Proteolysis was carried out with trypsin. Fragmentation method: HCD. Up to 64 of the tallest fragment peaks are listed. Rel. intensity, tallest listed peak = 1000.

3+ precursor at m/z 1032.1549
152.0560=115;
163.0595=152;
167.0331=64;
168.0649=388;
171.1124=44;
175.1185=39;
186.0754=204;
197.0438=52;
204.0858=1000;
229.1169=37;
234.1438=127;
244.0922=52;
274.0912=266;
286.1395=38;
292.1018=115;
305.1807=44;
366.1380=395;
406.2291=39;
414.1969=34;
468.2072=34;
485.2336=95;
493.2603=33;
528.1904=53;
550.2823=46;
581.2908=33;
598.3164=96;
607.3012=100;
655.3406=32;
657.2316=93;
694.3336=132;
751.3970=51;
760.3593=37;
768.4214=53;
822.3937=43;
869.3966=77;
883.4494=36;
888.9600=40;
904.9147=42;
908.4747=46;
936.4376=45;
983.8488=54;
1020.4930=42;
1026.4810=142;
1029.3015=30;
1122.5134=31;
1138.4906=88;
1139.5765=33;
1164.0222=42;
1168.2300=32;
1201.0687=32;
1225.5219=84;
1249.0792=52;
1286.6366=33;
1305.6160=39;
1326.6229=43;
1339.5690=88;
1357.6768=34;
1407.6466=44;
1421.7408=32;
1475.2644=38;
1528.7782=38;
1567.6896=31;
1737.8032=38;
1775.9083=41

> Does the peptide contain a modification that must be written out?
Negative.

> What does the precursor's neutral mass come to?
The expression (m/z − 1.00728) × 3 evaluates to 3093.443 Da.

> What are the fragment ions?
171.1124 b2, 234.1438 y2, 286.1395 int GLD, 305.1807 y3, 406.2291 y4, 414.1969 b4, 468.2072 b5-NH3, 485.2336 b5, 493.2603 y5, 550.2823 y6, 581.2908 b6-NH3, 598.3164 b6, 607.3012 y7, 655.3406 b7, 694.3336 y8, 751.3970 b8-NH3, 768.4214 b8, 822.3937 y9, 869.3966 y18^2, 883.4494 b9, 904.9147 y19^2, 936.4376 y10, 1026.4810 p-NH3^3, 1138.4906 y12, 1139.5765 b11, 1164.0222 y23^2, 1225.5219 y13, 1249.0792 y25^2, 1286.6366 b12, 1305.6160 y26^2, 1339.5690 y14, 1357.6768 b13, 1567.6896 y16

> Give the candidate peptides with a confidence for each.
{"AVENALGLDQQFAGLDLNSSDNQSGGSTASK": "very high"}

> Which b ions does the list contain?
b2, b4, b5, b6, b7, b8, b9, b11, b12 and b13.

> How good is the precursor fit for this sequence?
The theoretical m/z is 1032.1568, which gives an error of -1.9 ppm.

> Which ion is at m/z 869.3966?
m/z 869.3966 is identified as y18^2, representing the last 18 residues (GLDLNSSDNQSGGSTASK), charge 2+.

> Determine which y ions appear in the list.
y2, y3, y4, y5, y6, y7, y8, y9, y10, y12, y13, y14, y16, y18, y19, y23, y25 and y26.